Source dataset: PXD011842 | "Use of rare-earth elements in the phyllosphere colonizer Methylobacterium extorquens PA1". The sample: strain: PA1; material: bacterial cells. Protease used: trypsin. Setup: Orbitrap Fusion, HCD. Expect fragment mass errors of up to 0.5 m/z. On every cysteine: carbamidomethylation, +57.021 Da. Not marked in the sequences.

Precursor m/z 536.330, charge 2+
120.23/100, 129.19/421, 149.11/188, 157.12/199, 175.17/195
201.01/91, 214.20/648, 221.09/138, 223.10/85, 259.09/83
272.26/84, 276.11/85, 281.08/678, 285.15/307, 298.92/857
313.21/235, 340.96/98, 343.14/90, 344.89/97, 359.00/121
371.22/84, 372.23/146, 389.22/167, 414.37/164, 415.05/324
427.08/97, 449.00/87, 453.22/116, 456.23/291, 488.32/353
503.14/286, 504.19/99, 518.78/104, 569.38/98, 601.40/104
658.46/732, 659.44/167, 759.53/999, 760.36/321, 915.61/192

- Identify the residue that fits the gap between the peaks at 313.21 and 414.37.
  The residue mass of threonine (T) is 101.05, which matches the gap of 101.16.

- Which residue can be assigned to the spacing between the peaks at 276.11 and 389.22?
  For a gap of 113.11, the match is leucine or isoleucine (L/I), with residue mass 113.08.

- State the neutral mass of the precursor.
  It comes to 1070.645 Da, via (m/z − 1.00728) × 2.

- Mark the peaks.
  * 129.19 = a1
* 157.12 = b1
* 175.17 = y1
* 214.20 = b2
* 259.09 = y2-NH3
* 276.11 = y2
* 285.15 = a3
* 313.21 = b3
* 371.22 = y3-H2O or y7-H2O^2+
* 372.23 = y3-NH3
* 389.22 = y3
* 414.37 = b4
* 453.22 = b5-H2O
* 488.32 = y4
* 601.40 = y5
* 658.46 = y6
* 659.44 = y6 M+1
* 759.53 = y7
* 760.36 = y7 M+1
* 915.61 = y9

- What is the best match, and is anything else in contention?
    (+43.01)-LGVTGIVLTR	fairly high

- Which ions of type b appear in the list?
  b1, b2, b3 and b4.

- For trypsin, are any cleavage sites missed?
  Count: 0.

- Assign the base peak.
  The annotation at m/z 759.53 is y7, which stands for the last 7 residues (TGIVLTR), charge 1+.

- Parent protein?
  Signal recognition particle protein (ffh, A0AAX3WKD7), residues 240 to 249.